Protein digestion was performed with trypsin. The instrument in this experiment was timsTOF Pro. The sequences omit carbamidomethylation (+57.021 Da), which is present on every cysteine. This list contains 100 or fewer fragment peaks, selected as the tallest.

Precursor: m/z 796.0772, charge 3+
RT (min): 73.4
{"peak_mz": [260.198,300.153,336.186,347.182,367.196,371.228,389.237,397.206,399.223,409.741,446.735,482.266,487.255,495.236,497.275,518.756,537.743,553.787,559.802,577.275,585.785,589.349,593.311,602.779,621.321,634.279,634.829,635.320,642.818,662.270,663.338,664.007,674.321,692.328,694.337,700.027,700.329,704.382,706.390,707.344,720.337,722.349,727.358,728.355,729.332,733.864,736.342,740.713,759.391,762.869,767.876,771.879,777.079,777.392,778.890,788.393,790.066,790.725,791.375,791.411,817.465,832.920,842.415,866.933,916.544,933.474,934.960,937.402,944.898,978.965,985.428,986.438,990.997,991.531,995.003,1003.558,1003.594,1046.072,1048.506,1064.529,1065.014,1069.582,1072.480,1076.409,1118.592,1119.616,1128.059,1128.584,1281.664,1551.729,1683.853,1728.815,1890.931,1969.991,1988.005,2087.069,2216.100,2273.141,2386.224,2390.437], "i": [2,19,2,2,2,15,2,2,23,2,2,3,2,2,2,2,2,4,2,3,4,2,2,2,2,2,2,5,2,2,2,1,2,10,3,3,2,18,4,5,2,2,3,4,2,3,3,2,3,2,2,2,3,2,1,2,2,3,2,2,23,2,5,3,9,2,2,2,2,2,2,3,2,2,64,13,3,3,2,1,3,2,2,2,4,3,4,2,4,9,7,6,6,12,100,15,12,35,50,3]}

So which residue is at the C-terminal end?
K = lysine.

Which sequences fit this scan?
IGEVPGTHTVNYDSVIDSIEIK [high]

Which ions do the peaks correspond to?
260.198,y2
300.153,b3
371.228,y3-H2O
389.237,y3
399.223,b4
446.735,b9²⁺
487.255,b10-H2O²⁺
559.802,y10²⁺
589.349,y5
634.829,b12²⁺
692.328,b13²⁺
704.382,y6
790.066,p-H2O³⁺
791.411,b8
817.465,y7
832.920,b16-H2O²⁺
866.933,y15²⁺
916.544,y8
990.997,b19-NH3²⁺
991.531,b10
1003.558,y9
1118.592,y10
1128.059,y21-H2O²⁺
1281.664,y11
1551.729,b15-H2O
1890.931,y17
1969.991,y18-H2O
1988.005,y18
2087.069,y19
2216.100,y20
2273.141,y21
2386.224,p

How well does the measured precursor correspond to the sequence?
Computed m/z 796.0761, giving +1.4 ppm error.

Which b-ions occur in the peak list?
b3, b4, b8, b9, b10, b12 and b13.